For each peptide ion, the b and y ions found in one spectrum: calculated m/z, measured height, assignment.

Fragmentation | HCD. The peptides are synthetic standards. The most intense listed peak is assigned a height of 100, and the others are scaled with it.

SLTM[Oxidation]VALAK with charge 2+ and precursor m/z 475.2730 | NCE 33
mz[147.113]=52.4 y(1)
mz[201.123]=63.5 b(2)
mz[218.150]=48.3 y(2)
mz[302.171]=9.3 b(3)
mz[331.234]=31.7 y(3)
mz[375.215]=19.5 y(7)++
mz[402.271]=51.5 y(4)
mz[449.206]=2.6 b(4)
mz[501.340]=67.1 y(5)
mz[619.312]=3.1 b(6)
mz[648.375]=41.8 y(6)
mz[749.423]=100.0 y(7)

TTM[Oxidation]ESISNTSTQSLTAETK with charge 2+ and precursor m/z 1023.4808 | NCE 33
mz[147.113]=20.5 y(1)
mz[203.103]=9.3 b(2)
mz[248.160]=56.1 y(2)
mz[350.138]=15.4 b(3)
mz[377.203]=19.8 y(3)
mz[448.240]=49.3 y(4)
mz[479.181]=18.1 b(4)
mz[549.288]=74.8 y(5)
mz[566.213]=19.0 b(5)
mz[662.372]=18.3 y(6)
mz[749.404]=49.1 y(7)
mz[877.463]=12.7 y(8)
mz[978.510]=31.7 y(9)
mz[1065.542]=35.2 y(10)
mz[1166.590]=29.2 y(11)
mz[1280.633]=28.9 y(12)
mz[1367.665]=100.0 y(13)
mz[1480.749]=15.3 y(14)
mz[1567.781]=19.3 y(15)
mz[1696.824]=9.8 y(16)

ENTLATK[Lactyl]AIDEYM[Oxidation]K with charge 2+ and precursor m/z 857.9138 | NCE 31
mz[147.113]=62.5 y(1)
mz[244.093]=47.9 b(2)
mz[294.148]=39.0 y(2)
mz[345.140]=100.0 b(3)
mz[457.212]=36.1 y(3)
mz[458.225]=44.9 b(4)
mz[529.262]=7.7 b(5)
mz[586.254]=54.2 y(4)
mz[593.787]=7.1 y(9)++
mz[685.847]=0.7 y(11)++
mz[701.281]=60.2 y(5)
mz[814.365]=48.5 y(6)
mz[885.402]=60.0 y(7)
mz[1085.518]=43.3 y(8)
mz[1129.573]=4.2 b(10)
mz[1186.566]=62.1 y(9)
mz[1257.603]=41.1 y(10)
mz[1258.616]=29.6 b(11)
mz[1370.687]=12.0 y(11)
mz[1421.679]=3.8 b(12)
mz[1471.735]=2.9 y(12)

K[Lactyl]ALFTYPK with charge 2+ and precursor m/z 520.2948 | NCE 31
mz[147.113]=34.5 y(1)
mz[244.166]=100.0 y(2)
mz[272.160]=34.7 b(2)
mz[385.245]=18.8 b(3)
mz[398.716]=1.7 b(6)++
mz[407.229]=10.8 y(3)
mz[420.237]=2.9 y(7)++
mz[447.242]=4.8 b(7)++
mz[508.277]=25.7 y(4)
mz[532.313]=0.9 b(4)
mz[633.361]=2.4 b(5)
mz[655.345]=17.0 y(5)
mz[768.429]=25.7 y(6)
mz[796.424]=7.6 b(6)
mz[839.466]=16.1 y(7)
mz[893.477]=0.5 b(7)

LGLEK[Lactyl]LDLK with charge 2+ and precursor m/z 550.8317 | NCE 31
mz[147.113]=31.7 y(1)
mz[171.113]=45.9 b(2)
mz[260.197]=56.3 y(2)
mz[284.197]=11.2 b(3)
mz[344.716]=1.1 y(5)++
mz[375.224]=22.3 y(3)
mz[409.237]=4.3 y(6)++
mz[413.239]=8.2 b(4)
mz[465.779]=15.1 y(7)++
mz[488.308]=27.1 y(4)
mz[494.290]=1.6 y(8)++
mz[613.356]=11.6 b(5)
mz[688.424]=53.2 y(5)
mz[726.440]=2.8 b(6)
mz[817.467]=76.0 y(6)
mz[841.467]=9.9 b(7)
mz[930.551]=31.7 y(7)
mz[954.551]=0.8 b(8)
mz[987.572]=100.0 y(8)

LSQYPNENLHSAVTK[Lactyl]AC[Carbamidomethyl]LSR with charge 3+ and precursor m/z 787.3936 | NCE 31
mz[175.119]=100.0 y(1)
mz[201.123]=32.5 b(2)
mz[262.151]=18.5 y(2)
mz[329.182]=56.1 b(3)
mz[492.245]=10.7 b(4)
mz[589.298]=22.7 b(5)
mz[606.303]=0.4 y(5)
mz[642.304]=7.0 b(11)++
mz[651.335]=0.7 y(11)++
mz[707.877]=6.5 y(12)++
mz[832.384]=0.8 b(7)
mz[913.458]=9.1 b(16)++
mz[934.968]=0.9 y(16)++
mz[946.427]=1.6 b(8)
mz[1006.535]=1.8 y(8)
mz[1050.015]=1.2 b(18)++
mz[1093.531]=2.5 b(19)++

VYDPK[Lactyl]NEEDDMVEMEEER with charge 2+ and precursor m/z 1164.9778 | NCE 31
mz[175.119]=24.1 y(1)
mz[263.139]=2.2 b(2)
mz[304.162]=15.2 y(2)
mz[378.166]=15.8 b(3)
mz[433.204]=17.7 y(3)
mz[562.247]=13.0 y(4)
mz[584.236]=0.6 y(9)++
mz[675.335]=7.9 b(5)
mz[693.287]=22.0 y(5)
mz[754.316]=1.5 b(12)++
mz[789.378]=1.6 b(6)
mz[822.330]=41.1 y(6)
mz[918.420]=13.5 b(7)
mz[921.398]=13.2 y(7)
mz[927.872]=4.4 y(14)++
mz[976.398]=100.0 y(15)++
mz[1033.912]=1.5 y(16)++
mz[1047.463]=2.9 b(8)
mz[1052.439]=10.5 y(8)
mz[1167.466]=5.8 y(9)
mz[1282.493]=19.2 y(10)
mz[1408.557]=2.3 b(11)
mz[1411.535]=14.1 y(11)
mz[1540.578]=15.9 y(12)
mz[1654.621]=22.1 y(13)
mz[1854.737]=0.7 y(14)

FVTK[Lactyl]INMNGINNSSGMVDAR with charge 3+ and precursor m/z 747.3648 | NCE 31
mz[175.119]=100.0 y(1)
mz[246.156]=66.8 y(2)
mz[348.192]=3.1 b(3)
mz[361.183]=16.8 y(3)
mz[388.221]=8.2 b(6)++
mz[460.251]=24.9 y(4)
mz[468.714]=1.5 y(9)++
mz[548.308]=19.3 b(4)
mz[591.292]=18.0 y(5)
mz[648.313]=89.0 y(6)
mz[661.392]=22.4 b(5)
mz[735.345]=67.9 y(7)
mz[775.435]=1.1 b(6)
mz[822.377]=17.6 y(8)
mz[936.420]=19.8 y(9)
mz[1033.488]=7.0 b(19)++
mz[1050.463]=9.5 y(10)